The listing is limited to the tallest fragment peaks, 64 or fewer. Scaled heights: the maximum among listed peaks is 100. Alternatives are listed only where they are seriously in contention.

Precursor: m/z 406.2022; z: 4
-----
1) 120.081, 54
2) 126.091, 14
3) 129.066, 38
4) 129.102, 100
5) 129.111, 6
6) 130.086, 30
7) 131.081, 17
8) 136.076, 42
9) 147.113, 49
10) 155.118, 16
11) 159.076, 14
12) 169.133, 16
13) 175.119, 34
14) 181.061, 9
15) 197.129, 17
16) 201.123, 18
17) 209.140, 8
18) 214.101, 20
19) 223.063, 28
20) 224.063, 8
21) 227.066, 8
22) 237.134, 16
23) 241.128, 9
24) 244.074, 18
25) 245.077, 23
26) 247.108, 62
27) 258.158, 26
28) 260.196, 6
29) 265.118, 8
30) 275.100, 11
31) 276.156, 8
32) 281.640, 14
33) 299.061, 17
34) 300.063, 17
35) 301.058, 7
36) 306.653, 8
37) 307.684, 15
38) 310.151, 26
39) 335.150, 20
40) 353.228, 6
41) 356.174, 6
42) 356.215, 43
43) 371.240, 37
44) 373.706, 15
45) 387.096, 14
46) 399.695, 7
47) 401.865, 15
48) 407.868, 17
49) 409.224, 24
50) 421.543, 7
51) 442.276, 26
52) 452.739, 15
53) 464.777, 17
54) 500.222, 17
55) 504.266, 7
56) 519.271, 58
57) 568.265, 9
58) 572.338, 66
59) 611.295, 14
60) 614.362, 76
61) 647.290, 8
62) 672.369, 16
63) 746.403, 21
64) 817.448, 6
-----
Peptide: GGGRGDFASAGGKDIEK - 0.99
Chemical formula: C67H108N22O25
Monoisotopic mass: 1620.7856 Da
Mass error: -3.6 ppm
Backbone bonds with an ion: 8 of 16
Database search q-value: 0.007
Protein's organism: Helicobacter pylori
Precursor neutral mass: 1620.780 Da
Residues whose order the peaks leave open: G1-D6, G11-K13, D14-I15
Annotation: Imm-F 120.08, y1-18 129.10, y1-17 130.09, y1 147.11, y2 276.16, y7^2+ 373.71, y8^2+ 409.22, y9^2+ 452.74, b6 500.22, y4 504.27, b7 647.29, y7 746.40, y8 817.45

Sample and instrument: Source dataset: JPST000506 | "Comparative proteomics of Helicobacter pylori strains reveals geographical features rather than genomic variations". Sample conditions: organism: Helicobacter pylori. Protease for the digest: trypsin.